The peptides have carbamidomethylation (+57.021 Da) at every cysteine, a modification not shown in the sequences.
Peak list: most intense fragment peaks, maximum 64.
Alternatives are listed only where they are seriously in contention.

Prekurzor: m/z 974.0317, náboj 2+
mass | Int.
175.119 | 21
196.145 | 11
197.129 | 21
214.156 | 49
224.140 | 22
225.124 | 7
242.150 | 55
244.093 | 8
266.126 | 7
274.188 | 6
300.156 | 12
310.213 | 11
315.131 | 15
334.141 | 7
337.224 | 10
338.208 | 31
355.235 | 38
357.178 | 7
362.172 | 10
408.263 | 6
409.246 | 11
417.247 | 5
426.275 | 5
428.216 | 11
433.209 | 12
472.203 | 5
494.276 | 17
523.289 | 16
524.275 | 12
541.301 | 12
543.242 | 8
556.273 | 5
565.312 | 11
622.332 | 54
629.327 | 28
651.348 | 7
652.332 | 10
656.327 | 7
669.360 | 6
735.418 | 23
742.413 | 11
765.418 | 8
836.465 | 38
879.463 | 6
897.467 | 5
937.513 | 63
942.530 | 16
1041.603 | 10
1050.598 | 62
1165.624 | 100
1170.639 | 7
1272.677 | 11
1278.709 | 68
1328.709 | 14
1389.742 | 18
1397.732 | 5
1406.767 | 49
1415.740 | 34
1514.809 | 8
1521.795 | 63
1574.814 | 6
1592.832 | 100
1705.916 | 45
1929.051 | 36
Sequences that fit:
* QLIADQLDLTTLGAGYVR (prob. 0.99)
Elemental formula: C86H143N23O28
Calculated monoisotopic mass: 1946.0473 Da
Mass error: +0.8 ppm
Cleavages seen: 15 of 17
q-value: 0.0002
From protein: Ferritin-like domain-containing protein (SRIMR7_27815, A0ABY3Z868)
Position in protein: 330-347
Taxon: Streptomyces rimosus
Observed mass: 1946.049 Da
Peaks accounted for: 175.119 y1 | 214.156 a2 | 224.140 b2-H2O | 225.124 b2-NH3 | 242.150 b2 | 244.093 internal DQ | 274.188 y2 | 300.156 internal IAD | 315.131 internal ADQ | 337.224 b3-H2O | 338.208 b3-NH3 | 355.235 b3 | 357.178 internal DQL | 408.263 b4-H2O | 409.246 b4-NH3 | 426.275 b4 | 428.216 internal IADQ | 472.203 internal DQLD | 494.276 y4 | 523.289 b5-H2O | 524.275 b5-NH3 | 541.301 b5 | 565.312 y5 | 622.332 y6 | 651.348 b6-H2O | 652.332 b6-NH3 | 669.360 b6 | 735.418 y7 | 765.418 b7-NH3 | 836.465 y8 | 879.463 b8-H2O | 897.467 b8 | 937.513 y9 | 1050.598 y10 | 1165.624 y11 | 1278.709 y12 | 1389.742 y13-NH3 | 1406.767 y13 | 1521.795 y14 | 1574.814 y15-H2O | 1592.832 y15 | 1705.916 y16

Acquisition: Taxonomy: Streptomyces rimosus subsp. rimosus. The sample: material: cells. Protease: trypsin. MS used: Q Exactive HF. Peaks come from MaxQuant's processed lists, in which most multiply charged fragments are given as 1+.